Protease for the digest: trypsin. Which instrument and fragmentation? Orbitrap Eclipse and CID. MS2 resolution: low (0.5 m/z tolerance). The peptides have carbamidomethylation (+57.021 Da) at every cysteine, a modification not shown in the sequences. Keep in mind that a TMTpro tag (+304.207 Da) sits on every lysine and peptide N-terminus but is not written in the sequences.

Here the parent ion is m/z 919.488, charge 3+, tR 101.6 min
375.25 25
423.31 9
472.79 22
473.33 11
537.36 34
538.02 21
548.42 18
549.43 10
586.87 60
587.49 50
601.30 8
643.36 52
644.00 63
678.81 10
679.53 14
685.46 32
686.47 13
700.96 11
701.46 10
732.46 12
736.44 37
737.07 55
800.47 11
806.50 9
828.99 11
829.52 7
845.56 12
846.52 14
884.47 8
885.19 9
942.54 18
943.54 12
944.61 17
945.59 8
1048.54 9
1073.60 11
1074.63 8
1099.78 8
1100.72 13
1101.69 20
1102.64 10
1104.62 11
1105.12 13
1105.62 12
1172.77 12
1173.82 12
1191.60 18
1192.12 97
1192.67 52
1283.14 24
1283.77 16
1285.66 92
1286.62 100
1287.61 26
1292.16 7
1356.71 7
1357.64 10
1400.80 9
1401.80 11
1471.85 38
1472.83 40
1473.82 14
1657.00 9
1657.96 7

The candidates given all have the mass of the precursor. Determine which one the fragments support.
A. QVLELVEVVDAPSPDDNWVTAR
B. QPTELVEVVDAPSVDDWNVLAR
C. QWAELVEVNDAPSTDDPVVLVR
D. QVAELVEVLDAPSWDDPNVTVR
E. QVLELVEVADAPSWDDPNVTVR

Choice D, QVAELVEVLDAPSWDDPNVTVR. How many b and y ions does each candidate match? 2 for A, 3 for B, 2 for C, 16 for D and 11 for E.

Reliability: 0.99
Assignments:
| m/z | ion |
|---|---|
| 1285.66 | y11 |
| 586.87 | b8++ |
| 643.36 | y11++ |
| 1472.83 | b11 iso1 |
| 1471.85 | b11 |
| 736.44 | y13++ or b11++ |
| 537.36 | b7++ |
| 685.46 | y6 |
| 375.25 | y3 |
| 472.79 | b6++ |
| 1101.69 | y9 |
| 1191.60 | b19++ |
| 944.61 | b6 |
| 686.47 | y6 iso1 |
| 845.56 | b5 |
| 732.46 | b4 |
| 1172.77 | b8 |
| 700.96 | b10++ |
| 1073.60 | b7 |
| 800.47 | y7 |
| 1102.64 | y9 iso1 |
| 678.81 | y12++ |
| 1400.80 | b10 |
| 945.59 | b6 iso1 |
| 1074.63 | b7 iso1 |
| 1292.16 | b21++ |
| 1356.71 | y12 |